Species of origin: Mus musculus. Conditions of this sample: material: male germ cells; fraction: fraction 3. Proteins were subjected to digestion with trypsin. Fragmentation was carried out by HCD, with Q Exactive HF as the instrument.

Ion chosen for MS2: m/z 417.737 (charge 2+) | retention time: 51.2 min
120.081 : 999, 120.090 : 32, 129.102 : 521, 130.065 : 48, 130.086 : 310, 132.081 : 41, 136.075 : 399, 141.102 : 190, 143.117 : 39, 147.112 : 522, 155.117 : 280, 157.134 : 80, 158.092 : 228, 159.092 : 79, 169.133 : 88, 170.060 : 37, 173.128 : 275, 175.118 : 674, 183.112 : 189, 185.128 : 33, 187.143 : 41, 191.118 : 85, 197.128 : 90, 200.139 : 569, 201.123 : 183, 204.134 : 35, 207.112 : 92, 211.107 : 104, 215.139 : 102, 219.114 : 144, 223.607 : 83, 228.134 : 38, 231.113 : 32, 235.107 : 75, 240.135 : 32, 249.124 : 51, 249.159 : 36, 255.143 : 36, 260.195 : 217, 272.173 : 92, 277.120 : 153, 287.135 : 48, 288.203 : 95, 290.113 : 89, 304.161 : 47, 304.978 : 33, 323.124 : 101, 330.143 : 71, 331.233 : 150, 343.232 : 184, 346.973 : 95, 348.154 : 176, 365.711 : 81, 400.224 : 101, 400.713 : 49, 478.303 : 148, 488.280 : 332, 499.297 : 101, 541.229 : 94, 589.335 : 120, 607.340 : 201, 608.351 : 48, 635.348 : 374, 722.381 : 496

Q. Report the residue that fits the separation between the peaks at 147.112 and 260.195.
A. They sit 113.083 apart, and that matches leucine or isoleucine (L/I) (residue mass 113.084).

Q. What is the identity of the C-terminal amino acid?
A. Lysine, i.e. K.

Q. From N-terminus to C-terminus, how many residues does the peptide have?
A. 7 residues long.

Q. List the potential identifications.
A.
- NIEFALK	98%

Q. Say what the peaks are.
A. 120.08: imm(F) | 129.10: y1-H2O | 130.09: y1-NH3 | 147.11: y1 | 200.14: a2 | 211.11: b2-NH3 | 228.13: b2 | 260.20: y2 | 330.14: EFA-H2O internal | 331.23: y3 | 348.15: EFA internal | 478.30: y4 | 589.34: y5-H2O | 607.34: y5

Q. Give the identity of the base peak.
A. m/z 120.081 is identified as imm(F), representing the immonium ion of phenylalanine.

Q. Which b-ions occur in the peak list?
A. b2.

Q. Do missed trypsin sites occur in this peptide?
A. Missed sites: 0.